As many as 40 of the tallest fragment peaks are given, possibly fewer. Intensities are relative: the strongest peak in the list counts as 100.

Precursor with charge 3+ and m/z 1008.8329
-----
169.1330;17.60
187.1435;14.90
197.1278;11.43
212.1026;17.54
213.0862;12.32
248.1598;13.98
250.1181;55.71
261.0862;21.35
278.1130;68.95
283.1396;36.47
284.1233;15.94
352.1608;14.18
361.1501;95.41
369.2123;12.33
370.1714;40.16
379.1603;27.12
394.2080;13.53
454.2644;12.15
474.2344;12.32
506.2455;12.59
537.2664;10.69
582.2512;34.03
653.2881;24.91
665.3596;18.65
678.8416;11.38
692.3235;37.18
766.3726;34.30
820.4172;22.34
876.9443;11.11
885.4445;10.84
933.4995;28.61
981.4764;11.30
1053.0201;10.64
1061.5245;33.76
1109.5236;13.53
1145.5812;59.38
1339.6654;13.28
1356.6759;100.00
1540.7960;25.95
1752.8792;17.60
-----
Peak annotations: [(248.1598, "y2"), (506.2455, "y4"), (692.3235, "y5"), (820.4172, "y6"), (933.4995, "y7"), (1145.5812, "y9"), (1356.6759, "y11"), (678.8416, "y11++"), (1540.7960, "y13"), (1752.8792, "y15"), (876.9443, "y15++"), (1061.5245, "y19++"), (278.1130, "b2"), (379.1603, "b3"), (1053.0201, "y19-NH3++"), (261.0862, "b2-NH3"), (361.1501, "b3-H2O"), (474.2344, "b4-H2O"), (885.4445, "b9-H2O"), (250.1181, "a2"), (169.1330, "internal-PV-CO"), (197.1278, "internal-PV"), (212.1026, "internal-PN"), (213.0862, "internal-PN[Deamidated]"), (283.1396, "internal-PGQ"), (284.1233, "internal-PN[Deamidated]A"), (370.1714, "internal-PGQS"), (454.2644, "internal-PDLK"), (537.2664, "internal-PNPDL"), (582.2512, "internal-PGQSPN[Deamidated]"), (665.3596, "internal-PNPDLK")]
Peptide candidates:
  NYTIGGTPVPGQSPN[Deamidated]AIPNPDLKWEETK (confidence 0.90)
Modifications: deamidation on N15
Chemical formula: C135H206N34O45
Monoisotopic mass: 3023.4876 Da
Precursor mass error: -3.6 ppm
Bonds covered: 12 of 27
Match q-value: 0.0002
Protein match: SusC-like TonB-dependent receptor (Fjoh_1560, A5FJN2)
Position in protein: 679-706
Taxon: Flavobacterium johnsoniae
Neutral mass: 3023.477 Da
Residues whose order the peaks leave open: N1-Y2, I4-V9, P10-S13, P14-N15, A16-I17, P18-N19, P20-D21, T27-K28

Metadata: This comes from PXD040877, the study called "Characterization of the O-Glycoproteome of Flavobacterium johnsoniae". organism=Flavobacterium johnsoniae UW101. Recorded for this sample: strain: UW101; extract: SDS-PAGE gel bands, trypsin digest. Proteins were subjected to digestion with trypsin. Mass spectrometer: Orbitrap Fusion Lumos.